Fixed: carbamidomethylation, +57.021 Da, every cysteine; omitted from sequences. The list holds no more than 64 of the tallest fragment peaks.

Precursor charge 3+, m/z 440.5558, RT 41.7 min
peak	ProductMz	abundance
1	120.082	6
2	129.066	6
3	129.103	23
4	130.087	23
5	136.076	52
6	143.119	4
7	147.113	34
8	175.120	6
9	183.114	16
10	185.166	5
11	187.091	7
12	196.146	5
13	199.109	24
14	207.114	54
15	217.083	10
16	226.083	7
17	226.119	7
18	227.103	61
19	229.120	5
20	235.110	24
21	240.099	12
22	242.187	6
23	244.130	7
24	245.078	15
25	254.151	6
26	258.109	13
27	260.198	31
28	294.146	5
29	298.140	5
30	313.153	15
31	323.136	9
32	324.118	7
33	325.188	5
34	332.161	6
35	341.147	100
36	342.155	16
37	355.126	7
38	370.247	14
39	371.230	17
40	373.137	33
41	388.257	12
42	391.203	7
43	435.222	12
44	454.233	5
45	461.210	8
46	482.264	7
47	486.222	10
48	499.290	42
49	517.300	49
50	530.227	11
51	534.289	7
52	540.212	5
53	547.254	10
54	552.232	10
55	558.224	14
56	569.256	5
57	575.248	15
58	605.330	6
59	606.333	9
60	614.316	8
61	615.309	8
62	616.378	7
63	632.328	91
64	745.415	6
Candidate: YAPENLDEQIK (prob. 0.99)
Modified residues: none
Elemental formula: C58H90N14O21
Error: +3.8 ppm
Share of listed intensity explained: 79%
Backbone bonds with an ion: 9 of 10
Source protein: Complex I assembly factor ACAD9, mitochondrial (ACAD9, Q9H845)
Location: 589-599
Measured neutral mass: 1318.646 Da
Order not shown by the fragments: Y1-A2
Explained peaks:
- y1, 147.113
- y2, 260.198
- y3, 388.257
- y4, 517.300
- y5, 632.328
- y6, 745.415
- b2, 235.110
- b3, 332.161
- b4, 461.210
- b5, 575.248
- y1-H2O, 129.103
- y1-NH3, 130.087
- y2-H2O, 242.187
- y3-H2O, 370.247
- y3-NH3, 371.230
- y4-H2O, 499.290
- y5-H2O, 614.316
- b5-NH3, 558.224
- a2, 207.114
- a5, 547.254
- internal-PE-CO, 199.109
- internal-DE-CO, 217.083
- internal-PE, 227.103
- internal-LD, 229.120
- internal-EQ-H2O, 240.099
- internal-DE, 245.078
- internal-EQ, 258.109
- internal-APE, 298.140
- internal-PEN-H2O, 323.136
- internal-PEN, 341.147
- internal-DEQ-H2O, 355.126
- internal-DEQ, 373.137
- internal-PENL, 454.233
- internal-LDEQ, 486.222
- internal-PENLD, 569.256
- imm(Y), 136.076

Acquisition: The specimen is from Homo sapiens. Digestion protease: trypsin. Fragmentation was carried out by HCD.